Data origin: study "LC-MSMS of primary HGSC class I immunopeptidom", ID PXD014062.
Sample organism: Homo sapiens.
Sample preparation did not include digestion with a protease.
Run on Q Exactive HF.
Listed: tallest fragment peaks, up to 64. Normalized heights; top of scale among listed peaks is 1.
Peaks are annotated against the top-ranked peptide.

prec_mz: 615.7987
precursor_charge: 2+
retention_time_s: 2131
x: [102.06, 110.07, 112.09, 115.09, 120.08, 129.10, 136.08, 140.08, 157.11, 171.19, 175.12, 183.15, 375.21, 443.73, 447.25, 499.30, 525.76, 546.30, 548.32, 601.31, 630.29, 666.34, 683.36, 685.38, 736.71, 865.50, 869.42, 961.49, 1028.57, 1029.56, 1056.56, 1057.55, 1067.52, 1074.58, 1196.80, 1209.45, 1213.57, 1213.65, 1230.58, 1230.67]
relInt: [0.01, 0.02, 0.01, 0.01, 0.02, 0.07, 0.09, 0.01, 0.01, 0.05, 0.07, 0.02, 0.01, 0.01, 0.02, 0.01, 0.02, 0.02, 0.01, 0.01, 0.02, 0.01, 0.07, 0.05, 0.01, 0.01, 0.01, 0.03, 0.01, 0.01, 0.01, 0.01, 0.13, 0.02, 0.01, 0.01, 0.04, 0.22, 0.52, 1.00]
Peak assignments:
- 630.29: y4
- 375.21: b3
- 601.31: b5
- 443.73: b7^2+
- 869.42: b7-NH3
- 1230.58: p
- 102.06: immonium E
- 112.09: immonium R-NH3
- 120.08: immonium F
- 136.08: immonium Y
Sequences that fit:
  RAFPEERYY - 0.90
PTMs: none; Molecular formula: C57H79N15O16; Calculated mass: 1229.5829 Da; Precursor error: -0.1 ppm; Bond coverage: 3 of 8; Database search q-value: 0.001; From protein: Aminopeptidase NAALADL1 (NAALADL1, Q9UQQ1); Location: 670-678; Stretches of unproven order: R1-F3, P4-E5, E6-R7